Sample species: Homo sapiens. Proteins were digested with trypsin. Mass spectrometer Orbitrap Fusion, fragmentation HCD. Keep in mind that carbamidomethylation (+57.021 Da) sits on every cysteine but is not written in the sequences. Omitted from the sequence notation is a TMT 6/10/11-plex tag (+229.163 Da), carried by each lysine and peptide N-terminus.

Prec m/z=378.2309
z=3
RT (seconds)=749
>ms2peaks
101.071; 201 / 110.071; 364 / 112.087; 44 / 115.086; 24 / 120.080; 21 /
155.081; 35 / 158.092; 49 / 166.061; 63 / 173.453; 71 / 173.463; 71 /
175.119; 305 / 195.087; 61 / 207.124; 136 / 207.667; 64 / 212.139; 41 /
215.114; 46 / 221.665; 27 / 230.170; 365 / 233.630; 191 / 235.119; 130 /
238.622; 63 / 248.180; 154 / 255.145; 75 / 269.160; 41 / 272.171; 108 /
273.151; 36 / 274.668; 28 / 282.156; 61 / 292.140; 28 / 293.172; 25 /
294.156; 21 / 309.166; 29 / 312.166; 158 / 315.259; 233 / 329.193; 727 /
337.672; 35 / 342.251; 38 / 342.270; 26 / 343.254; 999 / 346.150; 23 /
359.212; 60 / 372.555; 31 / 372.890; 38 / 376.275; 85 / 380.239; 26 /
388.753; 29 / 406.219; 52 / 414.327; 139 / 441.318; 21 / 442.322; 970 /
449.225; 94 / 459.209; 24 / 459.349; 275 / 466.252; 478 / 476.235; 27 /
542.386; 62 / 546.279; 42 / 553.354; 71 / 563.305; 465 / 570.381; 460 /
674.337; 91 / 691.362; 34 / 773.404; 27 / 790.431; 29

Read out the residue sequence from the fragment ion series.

Precursor: m/z 378.2309; charge: 3+; neutral mass: 1131.671 Da.

y-ion ladder, read starting at the C-terminus, from H2O plus a proton (19.018):
y1 175.119: +156.101 = R
y2 272.171: +97.052 = P
y3 329.193: +57.022 = G
y4 466.252: +137.059 = H
y5 563.305: +97.053 = P
y6 691.362: +128.057 = Q
y7 790.431: +99.069 = V
Beyond the last y ion, up to the whole peptide (MH+): 342.25 = L/I with the terminal +229.16

Take a proton (1.007) as the start and read the b series from the N-terminus:
b1 343.254: +342.247 = L/I with the terminal +229.16
b2 442.322: +99.068 = V
b3 570.381: +128.059 = Q

The matching sequence is LVQPHGPR, which has a calculated mass of 1131.672 Da. The ladders do not distinguish L from I.

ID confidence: secure
Marked peaks:
175.119 y1
272.171 y2
329.193 y3
466.252 y4
233.630 y4^2
563.305 y5
282.156 y5^2
691.362 y6
790.431 y7
343.254 b1
442.322 b2
570.381 b3
158.092 y1-NH3
255.145 y2-NH3
312.166 y3-NH3
449.225 y4-NH3
546.279 y5-NH3
674.337 y6-NH3
337.672 y6-NH3^2
773.404 y7-NH3
553.354 b3-NH3
315.259 a1
414.327 a2
542.386 a3
372.555 prec-NH3^3
155.081 int. GP
195.087 int. HG
207.124 int. PH-CO
235.119 int. PH
292.140 int. PHG
101.071 immonium Q
110.071 immonium H
112.087 immonium R-NH3
230.170 cleaved tag
372.890 prec-NH3^3 isotope